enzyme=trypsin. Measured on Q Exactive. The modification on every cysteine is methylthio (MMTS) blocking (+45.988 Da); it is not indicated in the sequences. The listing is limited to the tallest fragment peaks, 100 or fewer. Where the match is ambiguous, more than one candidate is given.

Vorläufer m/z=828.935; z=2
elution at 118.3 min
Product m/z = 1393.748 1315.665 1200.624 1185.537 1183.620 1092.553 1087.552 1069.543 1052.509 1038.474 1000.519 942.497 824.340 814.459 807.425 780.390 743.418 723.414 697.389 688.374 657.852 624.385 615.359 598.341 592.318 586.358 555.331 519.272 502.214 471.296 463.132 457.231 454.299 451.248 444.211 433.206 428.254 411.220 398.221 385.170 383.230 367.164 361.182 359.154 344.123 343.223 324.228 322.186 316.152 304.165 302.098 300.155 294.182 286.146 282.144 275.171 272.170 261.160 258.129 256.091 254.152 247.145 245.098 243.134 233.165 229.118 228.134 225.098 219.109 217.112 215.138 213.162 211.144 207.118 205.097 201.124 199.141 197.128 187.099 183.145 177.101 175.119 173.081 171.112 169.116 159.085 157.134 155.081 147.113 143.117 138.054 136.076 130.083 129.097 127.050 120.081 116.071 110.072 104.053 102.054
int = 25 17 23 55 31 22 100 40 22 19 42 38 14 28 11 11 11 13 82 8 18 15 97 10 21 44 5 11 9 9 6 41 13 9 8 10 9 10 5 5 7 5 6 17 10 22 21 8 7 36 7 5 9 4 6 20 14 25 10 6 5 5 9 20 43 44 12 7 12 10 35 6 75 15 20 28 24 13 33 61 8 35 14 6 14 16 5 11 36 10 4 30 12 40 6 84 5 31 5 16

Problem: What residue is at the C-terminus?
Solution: Arginine, written R.

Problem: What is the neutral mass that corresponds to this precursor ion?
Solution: Neutral mass: 1655.855 Da; formula: (m/z − 1.00728) × 2.

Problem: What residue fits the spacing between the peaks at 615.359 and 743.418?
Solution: The gap amounts to 128.059; the matching residue is glutamine (Q) at residue mass 128.059.

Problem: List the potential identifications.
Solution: LDLDLSGEAQPPVFR (confident)

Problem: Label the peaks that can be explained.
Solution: {"102.054": "imm E", "120.081": "imm F", "175.119": "y1", "201.124": "a2", "229.118": "b2", "294.182": "int PPV", "316.152": "int DLS", "322.186": "y2", "457.231": "b4", "592.318": "y11-NH3²⁺", "598.341": "y5-NH3", "615.359": "y5", "743.418": "y6", "814.459": "y7", "1000.519": "y9", "1069.543": "y10-H2O", "1087.552": "y10", "1183.620": "y11-NH3", "1200.624": "y11", "1315.665": "y12"}

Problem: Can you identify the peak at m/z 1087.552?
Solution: The ion y10 accounts for m/z 1087.552: the last 10 residues (SGEAQPPVFR), charge 1+.

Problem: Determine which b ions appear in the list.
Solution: b2 and b4.

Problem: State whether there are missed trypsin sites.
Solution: No.